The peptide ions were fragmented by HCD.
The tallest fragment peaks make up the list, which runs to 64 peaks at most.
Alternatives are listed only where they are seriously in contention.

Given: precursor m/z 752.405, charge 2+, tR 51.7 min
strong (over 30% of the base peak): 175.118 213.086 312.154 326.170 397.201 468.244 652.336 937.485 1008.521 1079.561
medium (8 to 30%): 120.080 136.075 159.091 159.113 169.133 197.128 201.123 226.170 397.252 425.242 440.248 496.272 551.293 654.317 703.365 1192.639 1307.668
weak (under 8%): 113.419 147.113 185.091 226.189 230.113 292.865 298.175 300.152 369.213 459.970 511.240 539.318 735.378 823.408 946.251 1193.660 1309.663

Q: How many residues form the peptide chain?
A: 14 residues in total.

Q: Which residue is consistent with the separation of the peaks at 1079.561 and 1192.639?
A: The gap comes to 113.078. The residue that fits is leucine or isoleucine (L/I), residue mass 113.084.

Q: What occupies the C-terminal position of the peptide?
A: R, arginine.

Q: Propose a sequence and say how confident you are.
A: VPDLAAWVTSFAAR
Chance of being right: 0.99

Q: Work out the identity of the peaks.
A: y1 175.118; y5 551.293; y6 652.336; y8 937.485; y9 1008.521; y10 1079.561; y11 1192.639; y12 1307.668; b2 197.128; b3 312.154; b4 425.242; b5 496.272; b7-H2O 735.378; a2 169.133; PD-CO internal 185.091; VT internal 201.123; PD internal 213.086; DLA internal 300.152; PDL internal 326.170; PDLAA internal 468.244; PDLAAW internal 654.317; imm F 120.080; imm W 159.091